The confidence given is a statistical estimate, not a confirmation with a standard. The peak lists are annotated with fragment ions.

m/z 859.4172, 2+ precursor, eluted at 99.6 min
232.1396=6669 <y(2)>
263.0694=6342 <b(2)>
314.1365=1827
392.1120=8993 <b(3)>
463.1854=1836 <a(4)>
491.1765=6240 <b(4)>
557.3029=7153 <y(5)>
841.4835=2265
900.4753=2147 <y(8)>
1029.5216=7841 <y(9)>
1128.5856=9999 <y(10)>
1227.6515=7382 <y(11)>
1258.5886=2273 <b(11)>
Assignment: M[Oxidation]DEVVVETLEPLDGR [99%]
Modified residues: oxidation on M1 | Formula: C72H120N18O28S | Calculated mass: 1716.8240 Da | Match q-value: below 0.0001 | Precursor neutral mass: 1716.820 Da

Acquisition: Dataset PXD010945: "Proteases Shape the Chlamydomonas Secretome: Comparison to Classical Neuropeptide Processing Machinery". This one is from Chlamydomonas reinhardtii. Sample details: material: soluble secretome of mating gametes; extract: SDS-PAGE gel slice, tryptic digest. The digest was prepared with trypsin. Instrument of acquisition: Orbitrap Fusion.